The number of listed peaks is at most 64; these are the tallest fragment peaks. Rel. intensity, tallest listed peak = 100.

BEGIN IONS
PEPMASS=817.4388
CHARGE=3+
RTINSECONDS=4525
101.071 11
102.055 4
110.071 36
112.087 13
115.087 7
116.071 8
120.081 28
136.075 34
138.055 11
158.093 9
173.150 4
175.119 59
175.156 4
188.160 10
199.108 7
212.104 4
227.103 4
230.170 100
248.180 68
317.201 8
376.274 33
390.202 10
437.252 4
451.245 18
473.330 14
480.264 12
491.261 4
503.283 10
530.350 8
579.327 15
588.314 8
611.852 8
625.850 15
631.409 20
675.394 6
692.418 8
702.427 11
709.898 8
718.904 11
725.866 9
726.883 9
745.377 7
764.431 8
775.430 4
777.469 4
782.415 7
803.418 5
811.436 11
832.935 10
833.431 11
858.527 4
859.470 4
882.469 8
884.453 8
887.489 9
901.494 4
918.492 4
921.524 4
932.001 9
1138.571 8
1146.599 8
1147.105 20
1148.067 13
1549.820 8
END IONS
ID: [TMT6plex]-C[Carbamidomethyl]LQNRPPPEELTVVLGQDR (prob. 0.99)
Chemical formula: C102[13C]4H177N30[15N]O33S | Calculated mass: 2449.2950 Da | Mass error: -0.2 ppm | Matched intensity: 42% | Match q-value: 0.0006 | Protein's organism: Felis catus | Stretches of unproven order: Q3-N4, P7-E10, L15-D18
Assignments: 230.170 -> tag ion, 175.119 -> y1, 451.245 -> b5++, 112.087 -> Imm-R-NH3, 101.071 -> Imm-Q, 811.436 -> prec-H2O+++, 833.431 -> b12++ M+1, 390.202 -> b1, 503.283 -> b2, 832.935 -> b12++, 887.489 -> y8, 726.883 -> y13++, 932.001 -> b14++, 725.866 -> b10++, 158.093 -> y1-NH3, 882.469 -> b13++, 588.314 -> y5, 1549.820 -> y14, 884.453 -> b5-NH3, 745.377 -> b4, 782.415 -> b11++, 491.261 -> b6-NH3++, 901.494 -> b5, 775.430 -> y14++, 102.055 -> Imm-E

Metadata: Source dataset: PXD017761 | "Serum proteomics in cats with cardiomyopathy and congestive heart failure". Organism: Felis catus. Digestion enzyme: trypsin. Instrument used: Q Exactive.